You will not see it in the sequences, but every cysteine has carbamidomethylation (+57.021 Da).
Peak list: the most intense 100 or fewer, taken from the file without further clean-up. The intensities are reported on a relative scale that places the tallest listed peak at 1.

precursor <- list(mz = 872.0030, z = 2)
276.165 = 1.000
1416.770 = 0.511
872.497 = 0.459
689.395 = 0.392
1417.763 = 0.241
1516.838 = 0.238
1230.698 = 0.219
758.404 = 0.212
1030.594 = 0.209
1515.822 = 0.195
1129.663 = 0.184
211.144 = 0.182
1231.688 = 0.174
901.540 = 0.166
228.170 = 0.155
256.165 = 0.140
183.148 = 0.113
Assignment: VKVGETVELVGIKDTR (99%)
Modifications: none; Theoretical neutral mass: 1741.9938 Da; Error: -1.3 ppm; Backbone bonds with an ion: 8 of 15; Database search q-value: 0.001
What each peak is: 276.165 -> y2, 1416.770 -> y13, 689.395 -> y6, 1417.763 -> y13 isotope, 1230.698 -> y11, 1030.594 -> y9, 1515.822 -> y14, 1129.663 -> y10, 211.144 -> b2-17, 901.540 -> y8, 228.170 -> b2

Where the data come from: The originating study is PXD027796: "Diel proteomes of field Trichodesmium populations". Field populations of the nitrogen-fixing cyanobacterium Trichodesmium were sampled over a diel cycle in the subtropical Atlantic to follow day-night oscillations of the proteome. Colonies were collected in biological triplicate at several time points, and the study asks how photosynthesis and nitrogen fixation can occur together during the day. Digestion was done with trypsin. The mass spectrometer was Q Exactive HF.